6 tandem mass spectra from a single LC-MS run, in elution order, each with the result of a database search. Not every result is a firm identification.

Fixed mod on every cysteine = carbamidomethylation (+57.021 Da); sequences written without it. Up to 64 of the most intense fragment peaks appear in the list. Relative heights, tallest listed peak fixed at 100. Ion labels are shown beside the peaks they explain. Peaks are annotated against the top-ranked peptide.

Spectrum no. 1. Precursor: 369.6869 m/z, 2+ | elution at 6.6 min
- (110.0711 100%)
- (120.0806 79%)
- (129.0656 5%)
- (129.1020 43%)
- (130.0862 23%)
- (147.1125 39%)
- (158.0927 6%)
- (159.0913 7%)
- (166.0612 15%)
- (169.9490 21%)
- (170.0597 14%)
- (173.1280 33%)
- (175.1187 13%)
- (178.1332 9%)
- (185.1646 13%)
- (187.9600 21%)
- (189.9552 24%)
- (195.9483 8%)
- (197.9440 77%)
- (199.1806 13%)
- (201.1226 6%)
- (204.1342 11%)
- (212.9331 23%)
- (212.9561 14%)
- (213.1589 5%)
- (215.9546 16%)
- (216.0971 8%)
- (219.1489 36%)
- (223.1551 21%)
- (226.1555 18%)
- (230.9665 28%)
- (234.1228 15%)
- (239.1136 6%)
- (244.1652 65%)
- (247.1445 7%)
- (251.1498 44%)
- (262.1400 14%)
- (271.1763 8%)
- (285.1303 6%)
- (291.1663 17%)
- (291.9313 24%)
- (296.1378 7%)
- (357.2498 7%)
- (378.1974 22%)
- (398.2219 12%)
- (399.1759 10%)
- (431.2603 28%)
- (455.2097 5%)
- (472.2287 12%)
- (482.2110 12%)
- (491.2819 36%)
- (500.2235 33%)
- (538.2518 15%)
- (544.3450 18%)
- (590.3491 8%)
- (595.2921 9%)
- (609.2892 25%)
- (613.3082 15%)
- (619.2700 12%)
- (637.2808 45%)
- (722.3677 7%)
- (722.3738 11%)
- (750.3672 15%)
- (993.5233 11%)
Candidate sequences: no reliable match

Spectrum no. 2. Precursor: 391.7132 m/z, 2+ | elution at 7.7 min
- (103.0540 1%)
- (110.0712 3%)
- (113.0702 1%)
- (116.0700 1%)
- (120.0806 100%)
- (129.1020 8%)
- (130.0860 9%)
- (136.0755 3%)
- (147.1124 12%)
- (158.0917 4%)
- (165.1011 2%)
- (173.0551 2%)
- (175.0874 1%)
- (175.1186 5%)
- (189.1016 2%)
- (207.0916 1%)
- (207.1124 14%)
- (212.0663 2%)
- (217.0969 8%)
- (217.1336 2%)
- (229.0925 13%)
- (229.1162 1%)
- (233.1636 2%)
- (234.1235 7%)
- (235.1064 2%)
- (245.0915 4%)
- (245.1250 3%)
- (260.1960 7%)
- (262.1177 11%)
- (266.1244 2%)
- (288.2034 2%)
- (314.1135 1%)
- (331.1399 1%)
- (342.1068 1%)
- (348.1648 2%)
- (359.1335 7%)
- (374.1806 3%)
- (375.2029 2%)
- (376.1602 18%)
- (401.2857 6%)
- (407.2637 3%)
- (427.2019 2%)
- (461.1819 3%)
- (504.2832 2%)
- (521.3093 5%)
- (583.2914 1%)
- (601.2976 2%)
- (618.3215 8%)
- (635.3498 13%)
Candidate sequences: not identified

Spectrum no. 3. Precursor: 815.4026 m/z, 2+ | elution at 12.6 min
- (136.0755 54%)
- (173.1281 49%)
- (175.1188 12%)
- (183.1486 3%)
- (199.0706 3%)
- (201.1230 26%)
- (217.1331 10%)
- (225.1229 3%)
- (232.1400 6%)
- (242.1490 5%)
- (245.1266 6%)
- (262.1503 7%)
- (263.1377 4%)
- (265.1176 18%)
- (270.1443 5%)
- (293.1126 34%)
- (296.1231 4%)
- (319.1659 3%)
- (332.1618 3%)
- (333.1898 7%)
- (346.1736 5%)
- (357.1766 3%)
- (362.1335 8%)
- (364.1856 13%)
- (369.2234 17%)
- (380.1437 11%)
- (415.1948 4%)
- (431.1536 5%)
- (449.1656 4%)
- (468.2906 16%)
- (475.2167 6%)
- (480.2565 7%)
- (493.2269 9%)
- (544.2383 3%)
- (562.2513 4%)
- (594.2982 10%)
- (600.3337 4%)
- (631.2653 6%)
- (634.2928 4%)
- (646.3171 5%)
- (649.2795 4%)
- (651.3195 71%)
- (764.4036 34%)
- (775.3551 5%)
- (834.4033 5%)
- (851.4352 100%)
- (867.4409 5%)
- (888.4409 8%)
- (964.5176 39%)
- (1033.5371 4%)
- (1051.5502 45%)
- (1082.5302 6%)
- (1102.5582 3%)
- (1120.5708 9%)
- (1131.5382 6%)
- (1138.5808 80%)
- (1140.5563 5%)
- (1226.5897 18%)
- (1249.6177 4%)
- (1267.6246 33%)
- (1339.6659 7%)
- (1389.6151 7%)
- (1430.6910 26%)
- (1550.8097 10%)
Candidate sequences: not identified

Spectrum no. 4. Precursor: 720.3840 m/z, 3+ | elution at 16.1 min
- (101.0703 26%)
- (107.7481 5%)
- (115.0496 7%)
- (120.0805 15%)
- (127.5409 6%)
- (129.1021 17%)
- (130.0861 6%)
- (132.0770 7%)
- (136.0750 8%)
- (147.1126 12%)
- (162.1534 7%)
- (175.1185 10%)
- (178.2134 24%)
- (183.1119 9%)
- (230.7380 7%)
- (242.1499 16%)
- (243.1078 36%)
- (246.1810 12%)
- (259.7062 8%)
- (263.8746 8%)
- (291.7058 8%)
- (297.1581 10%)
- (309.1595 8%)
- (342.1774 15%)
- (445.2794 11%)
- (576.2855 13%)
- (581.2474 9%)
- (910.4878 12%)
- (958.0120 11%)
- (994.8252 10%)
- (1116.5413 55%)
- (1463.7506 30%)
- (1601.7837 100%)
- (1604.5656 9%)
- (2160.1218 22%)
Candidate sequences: none found

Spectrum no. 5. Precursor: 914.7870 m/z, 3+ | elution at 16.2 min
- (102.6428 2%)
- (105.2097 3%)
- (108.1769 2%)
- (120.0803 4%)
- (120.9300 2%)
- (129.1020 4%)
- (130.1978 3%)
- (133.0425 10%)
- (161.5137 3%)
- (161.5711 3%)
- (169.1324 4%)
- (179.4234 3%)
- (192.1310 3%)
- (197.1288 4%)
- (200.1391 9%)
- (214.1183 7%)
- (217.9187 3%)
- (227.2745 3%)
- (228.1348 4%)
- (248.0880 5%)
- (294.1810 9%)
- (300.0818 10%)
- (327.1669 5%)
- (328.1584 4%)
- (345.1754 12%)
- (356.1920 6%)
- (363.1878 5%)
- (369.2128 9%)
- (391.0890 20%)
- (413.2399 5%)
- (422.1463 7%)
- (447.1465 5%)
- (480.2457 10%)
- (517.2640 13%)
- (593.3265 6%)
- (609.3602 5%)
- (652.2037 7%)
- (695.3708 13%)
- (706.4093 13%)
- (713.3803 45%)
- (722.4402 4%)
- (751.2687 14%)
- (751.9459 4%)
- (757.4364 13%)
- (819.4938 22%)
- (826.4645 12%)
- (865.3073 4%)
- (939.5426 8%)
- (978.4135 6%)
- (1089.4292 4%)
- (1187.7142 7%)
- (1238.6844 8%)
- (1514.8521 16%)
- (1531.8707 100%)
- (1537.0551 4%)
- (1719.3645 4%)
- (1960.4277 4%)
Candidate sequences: unknown

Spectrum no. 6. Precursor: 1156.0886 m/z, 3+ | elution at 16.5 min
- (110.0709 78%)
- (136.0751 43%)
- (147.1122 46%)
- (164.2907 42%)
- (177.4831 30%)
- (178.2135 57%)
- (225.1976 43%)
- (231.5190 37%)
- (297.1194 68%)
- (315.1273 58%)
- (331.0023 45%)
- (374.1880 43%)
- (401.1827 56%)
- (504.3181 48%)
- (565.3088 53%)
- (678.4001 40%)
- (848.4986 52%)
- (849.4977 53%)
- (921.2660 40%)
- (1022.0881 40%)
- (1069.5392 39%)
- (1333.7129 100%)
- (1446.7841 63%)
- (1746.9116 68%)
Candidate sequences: no confident match

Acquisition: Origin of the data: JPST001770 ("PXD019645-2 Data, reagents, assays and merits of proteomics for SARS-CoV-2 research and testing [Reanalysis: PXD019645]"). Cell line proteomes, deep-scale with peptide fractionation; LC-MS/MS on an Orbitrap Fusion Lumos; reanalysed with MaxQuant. The sample was digested using trypsin. Note that the instrument was Orbitrap Fusion Lumos.